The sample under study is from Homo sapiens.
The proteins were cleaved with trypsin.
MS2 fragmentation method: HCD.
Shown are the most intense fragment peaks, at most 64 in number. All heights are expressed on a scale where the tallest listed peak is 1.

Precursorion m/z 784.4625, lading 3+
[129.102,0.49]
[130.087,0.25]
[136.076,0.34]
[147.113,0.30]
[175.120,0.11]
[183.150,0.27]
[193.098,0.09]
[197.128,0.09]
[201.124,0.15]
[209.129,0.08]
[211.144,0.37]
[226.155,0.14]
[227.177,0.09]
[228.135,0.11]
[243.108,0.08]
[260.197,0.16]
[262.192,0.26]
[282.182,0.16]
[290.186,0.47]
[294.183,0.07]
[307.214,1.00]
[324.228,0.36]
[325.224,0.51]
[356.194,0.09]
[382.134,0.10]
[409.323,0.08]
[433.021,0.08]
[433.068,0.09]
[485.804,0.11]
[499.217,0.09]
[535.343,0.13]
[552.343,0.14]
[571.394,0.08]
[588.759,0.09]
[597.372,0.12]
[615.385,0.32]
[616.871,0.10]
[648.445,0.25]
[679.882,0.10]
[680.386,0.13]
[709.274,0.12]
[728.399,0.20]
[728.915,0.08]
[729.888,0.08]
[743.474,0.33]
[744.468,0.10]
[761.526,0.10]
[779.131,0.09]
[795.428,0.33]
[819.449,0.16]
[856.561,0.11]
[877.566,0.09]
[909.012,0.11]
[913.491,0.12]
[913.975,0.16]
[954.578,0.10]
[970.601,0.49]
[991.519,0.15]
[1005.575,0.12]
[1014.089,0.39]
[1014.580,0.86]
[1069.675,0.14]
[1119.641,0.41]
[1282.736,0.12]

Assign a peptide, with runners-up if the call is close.
KPVPLLLDQDYVNLKNQIIK
Conf.: 99%

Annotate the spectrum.
b3-H2O 307.214, b3 325.224, y8 970.601, y1-H2O 129.102, b10 1119.641, y17 2+ 1014.089, int(PL) 211.144, int(PLL) 324.228, Y immonium 136.076, y6 743.474, y5 615.385, y1 147.113, int(PL-CO) 183.150, y1-NH3 130.087, b6 648.445, y2 260.197, b2 226.155, y9 1069.675, int(PLLLD) 552.343, y9 2+ 535.343, y17-NH3 2+ 1005.575, y8 2+ 485.804, int(NL) 228.135, y7 856.561, y15 2+ 909.012, y10 2+ 616.871, b7 761.526, int(NQI) 356.194, int(PV) 197.128, int(LL) 227.177, b2-NH3 209.129, int(NQ) 243.108, int(PVP) 294.183

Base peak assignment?
The m/z 307.214 peak is b3-H2O, meaning the first 3 residues (KPV), charge 1+ after loss of water.

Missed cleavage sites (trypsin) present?
1, after K15.